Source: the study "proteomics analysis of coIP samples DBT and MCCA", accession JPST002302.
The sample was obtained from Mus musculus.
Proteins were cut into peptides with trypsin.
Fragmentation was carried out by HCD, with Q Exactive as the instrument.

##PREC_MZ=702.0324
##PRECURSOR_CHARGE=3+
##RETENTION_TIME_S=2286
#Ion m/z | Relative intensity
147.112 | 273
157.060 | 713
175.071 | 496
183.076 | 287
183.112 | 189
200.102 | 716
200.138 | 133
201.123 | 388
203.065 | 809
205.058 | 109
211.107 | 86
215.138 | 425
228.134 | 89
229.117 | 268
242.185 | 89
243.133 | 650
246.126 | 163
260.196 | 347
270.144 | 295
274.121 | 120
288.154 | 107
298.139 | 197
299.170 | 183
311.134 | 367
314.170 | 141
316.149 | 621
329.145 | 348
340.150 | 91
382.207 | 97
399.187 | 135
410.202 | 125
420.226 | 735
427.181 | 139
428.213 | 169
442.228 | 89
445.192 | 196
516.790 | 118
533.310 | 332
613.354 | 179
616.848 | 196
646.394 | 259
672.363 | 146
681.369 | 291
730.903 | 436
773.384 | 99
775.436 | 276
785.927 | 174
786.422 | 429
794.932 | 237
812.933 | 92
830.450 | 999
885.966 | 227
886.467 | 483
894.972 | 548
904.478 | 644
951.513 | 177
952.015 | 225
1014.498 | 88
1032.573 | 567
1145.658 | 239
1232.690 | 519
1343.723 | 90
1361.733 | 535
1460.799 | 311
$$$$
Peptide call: SDLEAQVESLKEELLC(+57.02)LK (0.50) or SDLEAQVESLKEELIC(+57.02)LK (0.50)
Neutral mass: 2103.075 Da
Annotation (best match):
- 147.11: y1
- 175.07: a2
- 183.11: int. SL-H2O
- 200.10: int. AQ
- 200.14: int. QV-CO
- 201.12: int. SL
- 203.07: b2
- 215.14: int. LE-CO
- 228.13: int. QV
- 229.12: int. DL
- 242.19: y2-H2O
- 243.13: int. LE
- 246.13: int. LC(+57.02)-CO
- 260.20: y2
- 274.12: int. LC(+57.02)
- 288.15: a3
- 298.14: b3-H2O
- 299.17: int. AQV
- 311.13: int. EAQ-H2O
- 314.17: int. LEA
- 316.15: b3
- 329.15: int. EAQ
- 420.23: y3
- 427.18: b4-H2O
- 428.21: int. EAQV
- 442.23: int. LEAQ
- 445.19: b4
- 516.79: y8^2
- 533.31: y4
- 616.85: y10^2
- 646.39: y5
- 672.36: y11-H2O^2
- 681.37: y11^2
- 730.90: y12^2
- 775.44: y6
- 785.93: y13-H2O^2
- 786.42: y13-NH3^2
- 794.93: y13^2
- 830.45: y14^2
- 885.97: y15-H2O^2
- 886.47: y7-H2O
- 894.97: y15^2
- 904.48: y7
- 951.51: y16^2
- 952.02: y16^2 iso1
- 1032.57: y8
- 1145.66: y9
- 1232.69: y10
- 1343.72: y11-H2O
- 1361.73: y11
- 1460.80: y12